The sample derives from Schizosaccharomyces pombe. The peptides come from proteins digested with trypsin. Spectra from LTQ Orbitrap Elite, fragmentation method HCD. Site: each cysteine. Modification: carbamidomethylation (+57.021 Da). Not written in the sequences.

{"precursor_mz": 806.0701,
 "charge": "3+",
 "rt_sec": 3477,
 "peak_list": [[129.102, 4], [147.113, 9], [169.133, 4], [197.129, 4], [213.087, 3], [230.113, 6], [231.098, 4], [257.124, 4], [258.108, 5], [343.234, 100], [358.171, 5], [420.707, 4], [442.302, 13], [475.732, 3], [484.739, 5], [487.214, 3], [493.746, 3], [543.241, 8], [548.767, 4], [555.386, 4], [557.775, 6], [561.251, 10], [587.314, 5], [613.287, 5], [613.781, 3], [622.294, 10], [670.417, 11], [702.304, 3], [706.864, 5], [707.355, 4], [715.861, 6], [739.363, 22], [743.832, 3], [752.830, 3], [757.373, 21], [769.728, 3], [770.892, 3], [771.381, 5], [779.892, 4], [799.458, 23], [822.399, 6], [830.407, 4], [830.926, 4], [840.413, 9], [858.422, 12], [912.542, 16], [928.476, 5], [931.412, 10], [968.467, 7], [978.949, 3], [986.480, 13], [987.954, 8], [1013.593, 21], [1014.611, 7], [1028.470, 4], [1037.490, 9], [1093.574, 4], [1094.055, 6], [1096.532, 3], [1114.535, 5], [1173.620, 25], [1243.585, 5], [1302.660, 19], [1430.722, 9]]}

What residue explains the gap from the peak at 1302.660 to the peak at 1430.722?
Observed difference: 128.062. Matching residue: glutamine (Q). Residue mass: 128.059.

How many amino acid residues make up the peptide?
Residue count: 21.

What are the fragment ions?
147.113: y1 +K, 343.234: y3 +PV, 442.302: y4 +V, 555.386: y5 +L, 670.417: y6 +D, 799.458: y7 +E, 912.542: y8 +L, 1013.593: y9 +T, 1173.620: y10 +C, 587.314: y10++, 1302.660: y11 +E, 1430.722: y12 +Q, 715.861: y12++, 779.892: y13++ +Q, 830.407: y14++ +T, 928.476: y16++ +PV, 231.098: b2 +ET, 561.251: b5 +SKD, 757.373: b7 +PV, 858.422: b8 +T, 986.480: b9 +Q, 493.746: b9++, 1114.535: b10 +Q, 557.775: b10++, 1243.585: b11 +E, 622.294: b11++, 702.304: b12++ +C, 752.830: b13++ +T, 931.412: b16++ +LED, 987.954: b17++ +L, 1037.490: b18++ +V, 129.102: y1-H2O, 706.864: y12-H2O++, 707.355: y12-NH3++, 770.892: y13-H2O++, 771.381: y13-NH3++, 213.087: b2-H2O, 543.241: b5-H2O, 739.363: b7-H2O, 840.413: b8-H2O, 420.707: b8-H2O++, 968.467: b9-H2O, 484.739: b9-H2O++, 1096.532: b10-H2O, 548.767: b10-H2O++, 613.287: b11-H2O++, 613.781: b11-NH3++, 743.832: b13-H2O++, 978.949: b17-H2O++, 1028.470: b18-H2O++, 169.133: internal-PV-CO, 197.129: internal-PV, 230.113: internal-TQ, 257.124: internal-QQ, 258.108: internal-QE, 358.171: internal-TQQ, 487.214: internal-TQQE

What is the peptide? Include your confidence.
{"ETSKDPVTQQECTLEDLVPVK": "very high"}

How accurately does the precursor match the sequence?
Referenced to the computed m/z of 806.0686, the error is +1.9 ppm.